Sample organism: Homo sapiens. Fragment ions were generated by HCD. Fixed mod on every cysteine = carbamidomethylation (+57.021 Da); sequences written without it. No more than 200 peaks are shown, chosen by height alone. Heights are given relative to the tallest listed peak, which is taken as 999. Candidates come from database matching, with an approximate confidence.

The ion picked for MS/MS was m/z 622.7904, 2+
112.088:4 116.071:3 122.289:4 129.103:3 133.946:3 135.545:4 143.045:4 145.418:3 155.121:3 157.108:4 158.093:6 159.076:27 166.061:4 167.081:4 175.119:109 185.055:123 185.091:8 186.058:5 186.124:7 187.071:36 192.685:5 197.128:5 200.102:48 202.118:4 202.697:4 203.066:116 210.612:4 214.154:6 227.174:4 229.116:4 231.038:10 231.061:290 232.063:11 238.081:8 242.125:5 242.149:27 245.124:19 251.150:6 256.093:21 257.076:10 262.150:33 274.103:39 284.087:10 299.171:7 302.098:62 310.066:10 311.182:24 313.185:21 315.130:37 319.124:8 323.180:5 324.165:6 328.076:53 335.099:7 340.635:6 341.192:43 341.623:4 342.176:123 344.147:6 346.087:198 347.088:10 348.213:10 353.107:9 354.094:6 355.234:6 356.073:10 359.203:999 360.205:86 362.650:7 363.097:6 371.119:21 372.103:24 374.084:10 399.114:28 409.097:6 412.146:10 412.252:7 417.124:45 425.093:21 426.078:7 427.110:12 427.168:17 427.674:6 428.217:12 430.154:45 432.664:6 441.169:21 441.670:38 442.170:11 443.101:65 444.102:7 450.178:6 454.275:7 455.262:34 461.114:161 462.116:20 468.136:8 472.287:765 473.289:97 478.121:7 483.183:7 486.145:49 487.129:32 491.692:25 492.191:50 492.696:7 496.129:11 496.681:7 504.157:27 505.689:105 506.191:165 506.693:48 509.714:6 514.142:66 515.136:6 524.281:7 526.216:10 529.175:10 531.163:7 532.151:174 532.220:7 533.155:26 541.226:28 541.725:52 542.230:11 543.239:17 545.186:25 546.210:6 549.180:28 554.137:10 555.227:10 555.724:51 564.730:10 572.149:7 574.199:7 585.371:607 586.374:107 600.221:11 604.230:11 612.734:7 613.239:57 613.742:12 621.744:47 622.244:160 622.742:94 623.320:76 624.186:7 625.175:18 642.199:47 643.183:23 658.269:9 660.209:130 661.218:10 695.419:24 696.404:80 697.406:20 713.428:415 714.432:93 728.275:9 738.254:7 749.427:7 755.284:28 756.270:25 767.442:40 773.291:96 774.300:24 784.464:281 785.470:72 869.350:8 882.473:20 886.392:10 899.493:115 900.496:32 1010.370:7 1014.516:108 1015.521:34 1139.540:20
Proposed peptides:
#1 DDDDAQILPSR | firm
Modifications: none; Formula: C50H81N15O22; Mass error: -1.5 ppm; Matched intensity: 75%; Backbone bonds with an ion: 9 of 10; Organism: Homo sapiens; Stretches of unproven order: none
Matched peaks:
359.20 y3
472.29 y4
585.37 y5
713.43 y6
231.06 b2
784.46 y7
346.09 b3
532.15 b5
461.11 b4
660.21 b6
342.18 y3-NH3
203.07 a2
899.49 y8
175.12 y1
1014.52 y9
586.37 y5 isotope
473.29 y4 isotope
773.29 b7
714.43 y6 isotope
360.21 y3 isotope
696.40 y6-NH3
785.47 y7 isotope
514.14 b5-H2O
443.10 b4-H2O
302.10 int(DDA)
328.08 b3-H2O
200.10 int(AQ)
642.20 b6-H2O
417.12 int(DDDA)
430.15 int(DDAQ)
341.19 y3-H2O
767.44 y7-NH3
315.13 int(DAQ)
187.07 int(DA)
455.26 y4-NH3
1015.52 y9 isotope
262.15 y2
900.50 y8 isotope
755.28 b7-H2O
504.16 a5
242.15 int(QI)
159.08 int(DA-CO)
533.16 b5 isotope
756.27 b7-NH3
695.42 y6-H2O
774.30 b7 isotope
643.18 b6-NH3
313.19 int(AQI)
462.12 b4 isotope
882.47 y8-NH3
697.41 y6-NH3 isotope
245.12 y2-NH3
232.06 b2 isotope
347.09 b3 isotope
348.21 y6-H2O++
661.22 b6 isotope
185.09 int(PS)
869.35 b8-NH3
444.10 b4-H2O isotope
454.28 y4-H2O
158.09 y1-NH3
214.15 int(QI-CO)
355.23 int(QIL)
227.17 int(IL)
167.08 int(PS-H2O)
112.09 immonium R-NH3
157.11 y1-H2O